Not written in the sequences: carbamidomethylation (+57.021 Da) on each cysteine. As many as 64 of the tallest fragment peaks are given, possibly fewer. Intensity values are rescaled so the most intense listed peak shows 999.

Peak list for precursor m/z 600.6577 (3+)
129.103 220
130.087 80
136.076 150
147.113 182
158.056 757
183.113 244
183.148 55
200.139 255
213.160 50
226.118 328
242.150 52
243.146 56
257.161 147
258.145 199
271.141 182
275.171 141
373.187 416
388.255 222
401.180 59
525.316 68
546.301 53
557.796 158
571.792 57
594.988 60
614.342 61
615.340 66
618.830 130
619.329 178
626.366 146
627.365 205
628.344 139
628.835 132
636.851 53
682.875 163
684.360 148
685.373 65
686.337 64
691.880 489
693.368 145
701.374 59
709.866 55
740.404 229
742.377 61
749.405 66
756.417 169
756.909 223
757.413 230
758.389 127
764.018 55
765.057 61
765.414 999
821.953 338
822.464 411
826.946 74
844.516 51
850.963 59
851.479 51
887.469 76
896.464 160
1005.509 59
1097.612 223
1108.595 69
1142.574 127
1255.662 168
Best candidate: [+43.0058]-NLFERPLFNTHLQK
Match probability: 99%
Elemental formula: C82H126N24O22 | Error: +1.9 ppm | From protein: RecQ-like DNA helicase BLM (BLM, P54132) | Residues: 485-498 | Organism: Homo sapiens | Measured neutral mass: 1798.951 Da | Order taken from the database: P6-L7
Assigned peaks:
765.414  y12^2
158.056  b1
691.880  y11^2
821.953  y13^2
757.413  y12-NH3^2+i
740.404  y6
1097.612  y9
756.909  y12-NH3^2
388.255  y3
129.103  y1-H2O
627.365  y10^2
258.145  y2-NH3
271.141  b2
147.113  y1
756.417  y12-H2O^2
682.875  y11-H2O^2
896.464  b7-NH3
257.161  y2-H2O
626.366  y5
275.171  y2
130.087  y1-NH3
887.469  y7
525.316  y4
594.988  precursor-NH3^3
401.180  b3-NH3
243.146  a2
546.301  internal LFER
242.150  internal LQ

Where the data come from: Sample species: Homo sapiens. Experimental condition: strain: U2OS; treatment: hydroxyurea; time: 2 h; extract: His10-SUMO-2 conjugate purification (denaturing). The proteins underwent trypsin digestion. The peptide ions were fragmented by HCD.